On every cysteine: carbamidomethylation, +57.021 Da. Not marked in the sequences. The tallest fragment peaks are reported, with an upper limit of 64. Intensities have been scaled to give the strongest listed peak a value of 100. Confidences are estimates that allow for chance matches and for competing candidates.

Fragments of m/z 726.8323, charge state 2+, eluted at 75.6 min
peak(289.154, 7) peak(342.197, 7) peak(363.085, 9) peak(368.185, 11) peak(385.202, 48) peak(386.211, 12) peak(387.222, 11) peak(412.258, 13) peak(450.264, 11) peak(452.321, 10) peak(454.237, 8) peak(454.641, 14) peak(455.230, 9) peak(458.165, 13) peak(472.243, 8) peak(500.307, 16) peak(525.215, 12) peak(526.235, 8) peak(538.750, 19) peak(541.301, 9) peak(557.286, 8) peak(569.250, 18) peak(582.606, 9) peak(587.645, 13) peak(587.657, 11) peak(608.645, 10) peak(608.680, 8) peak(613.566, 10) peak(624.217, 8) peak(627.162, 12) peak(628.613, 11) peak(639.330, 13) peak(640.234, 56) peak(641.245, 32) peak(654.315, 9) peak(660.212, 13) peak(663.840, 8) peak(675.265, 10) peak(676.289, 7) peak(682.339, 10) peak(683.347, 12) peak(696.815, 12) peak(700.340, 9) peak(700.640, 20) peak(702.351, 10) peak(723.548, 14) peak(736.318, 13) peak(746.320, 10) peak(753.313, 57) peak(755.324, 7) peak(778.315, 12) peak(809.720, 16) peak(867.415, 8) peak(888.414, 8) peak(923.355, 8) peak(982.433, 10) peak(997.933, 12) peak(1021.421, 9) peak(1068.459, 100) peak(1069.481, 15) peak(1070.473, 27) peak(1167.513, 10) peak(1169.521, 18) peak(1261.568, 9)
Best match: [Carbamyl]-EIVSDLIDSCMK
Estimated confidence: tentative
Runners-up: none found
Fragment annotation:
peak(289.154, 7)[n/a] peak(342.197, 7)[int. DLI] peak(363.085, 9)[n/a] peak(368.185, 11)[n/a] peak(385.202, 48)[b3] peak(386.211, 12)[n/a] peak(387.222, 11)[n/a] peak(412.258, 13)[n/a] peak(450.264, 11)[n/a] peak(452.321, 10)[n/a] peak(454.237, 8)[n/a] peak(454.641, 14)[n/a] peak(455.230, 9)[n/a] peak(458.165, 13)[n/a] peak(472.243, 8)[b4] peak(500.307, 16)[n/a] peak(525.215, 12)[y4] peak(526.235, 8)[n/a] peak(538.750, 19)[n/a] peak(541.301, 9)[n/a] peak(557.286, 8)[n/a] peak(569.250, 18)[b5-H2O] peak(582.606, 9)[n/a] peak(587.645, 13)[n/a] peak(587.657, 11)[n/a] peak(608.645, 10)[n/a] peak(608.680, 8)[n/a] peak(613.566, 10)[n/a] peak(624.217, 8)[n/a] peak(627.162, 12)[n/a] peak(628.613, 11)[n/a] peak(639.330, 13)[n/a] peak(640.234, 56)[y5] peak(641.245, 32)[n/a] peak(654.315, 9)[n/a] peak(660.212, 13)[n/a] peak(663.840, 8)[n/a] peak(675.265, 10)[n/a] peak(676.289, 7)[n/a] peak(682.339, 10)[b6-H2O] peak(683.347, 12)[n/a] peak(696.815, 12)[n/a] peak(700.340, 9)[b6] peak(700.640, 20)[n/a] peak(702.351, 10)[n/a] peak(723.548, 14)[n/a] peak(736.318, 13)[n/a] peak(746.320, 10)[n/a] peak(753.313, 57)[y6] peak(755.324, 7)[n/a] peak(778.315, 12)[n/a] peak(809.720, 16)[n/a] peak(867.415, 8)[n/a] peak(888.414, 8)[n/a] peak(923.355, 8)[n/a] peak(982.433, 10)[n/a] peak(997.933, 12)[n/a] peak(1021.421, 9)[n/a] peak(1068.459, 100)[y9] peak(1069.481, 15)[n/a] peak(1070.473, 27)[n/a] peak(1167.513, 10)[y10] peak(1169.521, 18)[n/a] peak(1261.568, 9)[n/a]

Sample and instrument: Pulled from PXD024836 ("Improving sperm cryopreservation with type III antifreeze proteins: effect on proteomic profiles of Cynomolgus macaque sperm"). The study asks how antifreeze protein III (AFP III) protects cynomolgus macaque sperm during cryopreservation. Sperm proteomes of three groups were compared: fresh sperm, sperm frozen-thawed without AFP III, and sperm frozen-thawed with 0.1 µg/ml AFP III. Digestion enzyme: trypsin. Which instrument? timsTOF Pro.